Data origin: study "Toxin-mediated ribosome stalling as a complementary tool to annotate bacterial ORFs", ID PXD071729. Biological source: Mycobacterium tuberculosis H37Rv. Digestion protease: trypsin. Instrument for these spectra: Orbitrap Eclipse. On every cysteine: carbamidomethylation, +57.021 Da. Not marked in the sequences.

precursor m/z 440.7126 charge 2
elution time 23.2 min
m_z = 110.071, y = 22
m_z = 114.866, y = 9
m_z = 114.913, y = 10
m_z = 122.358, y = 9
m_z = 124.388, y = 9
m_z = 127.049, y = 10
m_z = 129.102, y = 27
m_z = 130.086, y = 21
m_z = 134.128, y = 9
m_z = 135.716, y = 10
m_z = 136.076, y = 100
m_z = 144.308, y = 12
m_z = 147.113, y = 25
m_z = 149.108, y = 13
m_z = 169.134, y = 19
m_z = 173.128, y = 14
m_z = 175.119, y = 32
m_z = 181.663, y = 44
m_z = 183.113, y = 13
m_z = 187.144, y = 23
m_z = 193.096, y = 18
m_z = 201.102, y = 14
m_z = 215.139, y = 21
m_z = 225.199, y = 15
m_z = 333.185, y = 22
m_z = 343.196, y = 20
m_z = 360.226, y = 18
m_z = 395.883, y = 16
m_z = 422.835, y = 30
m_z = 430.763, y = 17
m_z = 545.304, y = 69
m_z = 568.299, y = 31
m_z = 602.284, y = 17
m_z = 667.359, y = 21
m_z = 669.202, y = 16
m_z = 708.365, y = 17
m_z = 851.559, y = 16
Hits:
#1 DGYGQNVK: 98%
Elemental formula: C37H57N11O14
Calculated monoisotopic mass: 879.4086 Da
Mass error: +2.3 ppm
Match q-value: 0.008
Organism: Mycobacterium tuberculosis
Peak identities: y1-H2O = 129.102, y1-NH3 = 130.086, Y immonium = 136.076, y1 = 147.113, y3-NH3 = 343.196, y3 = 360.226, y5 = 545.304, y6 = 708.365